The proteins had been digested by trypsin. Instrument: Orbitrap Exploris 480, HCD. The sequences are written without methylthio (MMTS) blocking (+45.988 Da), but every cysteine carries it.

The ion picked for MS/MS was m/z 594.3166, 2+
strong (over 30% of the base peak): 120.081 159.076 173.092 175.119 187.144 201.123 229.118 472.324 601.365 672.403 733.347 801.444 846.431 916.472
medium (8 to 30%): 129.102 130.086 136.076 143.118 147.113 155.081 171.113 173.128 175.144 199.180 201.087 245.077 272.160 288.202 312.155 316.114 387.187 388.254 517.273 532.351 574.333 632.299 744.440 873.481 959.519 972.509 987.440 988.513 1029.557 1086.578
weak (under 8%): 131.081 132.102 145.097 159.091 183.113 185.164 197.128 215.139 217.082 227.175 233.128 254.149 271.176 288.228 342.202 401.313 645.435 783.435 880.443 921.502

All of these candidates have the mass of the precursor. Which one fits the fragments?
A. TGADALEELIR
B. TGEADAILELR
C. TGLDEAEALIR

C, namely TGLDEAEALIR. b and y ions with a match: 5 for A, 5 for B and 12 for C.

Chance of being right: 99%
Marked peaks: a2 (131.081), b2 (159.076), y1 (175.119), b3-H2O (254.149), y2-NH3 (271.176), b3 (272.160), y2 (288.202), internal DEA (316.114), b4 (387.187), y4 (472.324), y5 (601.365), y6 (672.403), y7-H2O (783.435), y7 (801.444), y8 (916.472), y9 (1029.557), y10 (1086.578)